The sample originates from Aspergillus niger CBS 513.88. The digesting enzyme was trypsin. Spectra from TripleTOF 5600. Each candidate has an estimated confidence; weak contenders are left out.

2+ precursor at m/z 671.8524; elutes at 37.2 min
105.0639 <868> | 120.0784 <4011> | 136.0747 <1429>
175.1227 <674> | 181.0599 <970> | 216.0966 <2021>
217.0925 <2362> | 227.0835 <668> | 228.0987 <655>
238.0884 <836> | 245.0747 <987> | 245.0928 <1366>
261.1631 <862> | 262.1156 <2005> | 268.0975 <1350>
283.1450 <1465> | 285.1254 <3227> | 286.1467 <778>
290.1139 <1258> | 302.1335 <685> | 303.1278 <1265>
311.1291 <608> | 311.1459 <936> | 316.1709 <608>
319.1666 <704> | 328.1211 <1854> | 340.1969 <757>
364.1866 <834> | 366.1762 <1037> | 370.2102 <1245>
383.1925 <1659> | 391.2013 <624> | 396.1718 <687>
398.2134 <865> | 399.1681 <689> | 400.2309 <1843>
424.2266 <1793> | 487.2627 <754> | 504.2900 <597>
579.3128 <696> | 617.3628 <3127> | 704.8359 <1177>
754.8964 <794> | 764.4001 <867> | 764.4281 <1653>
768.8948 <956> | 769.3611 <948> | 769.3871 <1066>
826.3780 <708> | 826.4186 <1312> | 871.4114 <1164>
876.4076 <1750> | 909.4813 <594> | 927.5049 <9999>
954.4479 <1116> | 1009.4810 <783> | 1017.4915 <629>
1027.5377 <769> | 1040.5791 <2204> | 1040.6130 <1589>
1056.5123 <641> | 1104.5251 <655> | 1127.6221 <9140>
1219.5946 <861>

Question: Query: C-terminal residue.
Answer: R, that is, arginine.

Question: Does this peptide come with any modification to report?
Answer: No modifications to list.

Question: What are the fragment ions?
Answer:
  175.1227 y1
  391.2013 y3
  504.2900 y4
  617.3628 y5
  764.4281 y6
  927.5049 y7
  1040.5791 y8
  1127.6221 y9
  216.0966 b2
  303.1278 b3
  487.2627 y4-17
  909.4813 y7-18
  285.1254 b3-18
  398.2134 b4-18
  261.1631 int FL
  283.1450 int YF-28
  311.1459 int YF
  364.1866 int SIY
  424.2266 int IYF
  120.0784 Imm-F
  136.0747 Imm-Y

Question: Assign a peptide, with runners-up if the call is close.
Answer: SQSIYFLLTDR, 0.99

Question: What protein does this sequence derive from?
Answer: alpha-amylase (An04g06930, A2QJF8), residues 24 to 34; the same sequence is also encoded elsewhere (other genes: 1).